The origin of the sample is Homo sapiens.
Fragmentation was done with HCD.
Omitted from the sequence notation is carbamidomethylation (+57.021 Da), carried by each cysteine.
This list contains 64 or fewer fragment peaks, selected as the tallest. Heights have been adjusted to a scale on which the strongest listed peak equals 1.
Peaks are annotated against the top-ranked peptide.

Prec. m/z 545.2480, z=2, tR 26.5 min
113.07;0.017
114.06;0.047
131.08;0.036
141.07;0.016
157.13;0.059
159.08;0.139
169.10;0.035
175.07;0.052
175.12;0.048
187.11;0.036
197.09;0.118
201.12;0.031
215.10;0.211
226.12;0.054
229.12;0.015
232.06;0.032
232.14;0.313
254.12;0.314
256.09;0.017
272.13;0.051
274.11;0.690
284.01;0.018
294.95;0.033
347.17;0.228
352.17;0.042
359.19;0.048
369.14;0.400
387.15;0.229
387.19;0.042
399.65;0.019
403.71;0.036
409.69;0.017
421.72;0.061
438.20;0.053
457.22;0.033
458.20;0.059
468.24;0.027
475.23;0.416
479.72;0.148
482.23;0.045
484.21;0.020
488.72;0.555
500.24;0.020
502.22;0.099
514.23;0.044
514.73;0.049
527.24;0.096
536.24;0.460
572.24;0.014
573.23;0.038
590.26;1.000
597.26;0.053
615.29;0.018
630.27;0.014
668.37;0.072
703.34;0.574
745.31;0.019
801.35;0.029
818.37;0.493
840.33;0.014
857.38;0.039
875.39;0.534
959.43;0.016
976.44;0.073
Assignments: {"175.12": "y1 +R", "232.14": "y2 +G", "347.17": "y3 +D", "475.23": "y4 +Q", "590.26": "y5 +D", "703.34": "y6 +L", "352.17": "y6^2", "818.37": "y7 +D", "409.69": "y7^2", "875.39": "y8 +G", "438.20": "y8^2", "976.44": "y9 +T", "488.72": "y9^2", "114.06": "b1 +(ac)-A", "215.10": "b2 +T", "272.13": "b3 +G", "387.15": "b4 +D", "500.24": "b5 +L", "457.22": "y4-H2O", "458.20": "y4-NH3", "572.24": "y5-H2O", "573.23": "y5-NH3", "857.38": "y8-H2O", "479.72": "y9-H2O^2", "197.09": "b2-H2O", "254.12": "b3-H2O", "369.14": "b4-H2O", "482.23": "b5-H2O", "597.26": "b6-H2O", "187.11": "a2", "536.24": "p-H2O^2", "131.08": "int TG-CO", "141.07": "int TG-H2O", "159.08": "int TG", "201.12": "int DL-CO", "229.12": "int DL", "256.09": "int TGD-H2O", "274.11": "int TGD", "387.19": "int TGDL"}
Rank 1: (ac)-ATGDLDQDGR (secure)
PTMs: acetylation on the N-terminus; Precursor mass error: +7.4 ppm; Residues whose order the peaks leave open: none